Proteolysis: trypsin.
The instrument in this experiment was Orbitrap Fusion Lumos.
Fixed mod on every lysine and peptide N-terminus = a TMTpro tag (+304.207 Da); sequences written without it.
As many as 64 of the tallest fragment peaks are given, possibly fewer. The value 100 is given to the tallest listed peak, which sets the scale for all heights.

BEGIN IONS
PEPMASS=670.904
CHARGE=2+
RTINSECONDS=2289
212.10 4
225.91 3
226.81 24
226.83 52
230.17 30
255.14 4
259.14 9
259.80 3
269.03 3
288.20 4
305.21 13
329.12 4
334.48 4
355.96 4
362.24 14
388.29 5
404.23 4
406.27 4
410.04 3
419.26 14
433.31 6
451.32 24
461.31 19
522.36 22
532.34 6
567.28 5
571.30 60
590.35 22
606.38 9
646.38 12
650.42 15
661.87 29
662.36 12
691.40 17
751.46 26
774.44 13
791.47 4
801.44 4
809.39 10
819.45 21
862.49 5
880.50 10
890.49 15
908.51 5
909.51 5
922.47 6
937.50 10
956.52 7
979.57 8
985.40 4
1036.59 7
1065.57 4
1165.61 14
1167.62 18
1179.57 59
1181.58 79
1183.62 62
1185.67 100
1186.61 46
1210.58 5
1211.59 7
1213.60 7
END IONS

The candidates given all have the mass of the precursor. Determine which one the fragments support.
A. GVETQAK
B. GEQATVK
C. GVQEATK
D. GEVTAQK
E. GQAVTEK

The answer is GVETQAK, option A.

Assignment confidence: confident, 99%
Ion assignments: 305.21 cleaved tag, 362.24 b1, 433.31 a2, 451.32 y1, 461.31 b2, 522.36 y2, 590.35 b3, 650.42 y3, 691.40 b4, 751.46 y4, 801.44 b5-H2O, 819.45 b5, 862.49 y5-H2O, 880.50 y5, 890.49 b6, 979.57 y6
Probable co-eluting peptide: NLNQYQTR [z=2] - 404.23 y3, 532.34 b2, 567.28 y4, 646.38 b3, 774.44 b4, 809.39 y6, 922.47 y7, 937.50 b5, 1065.57 b6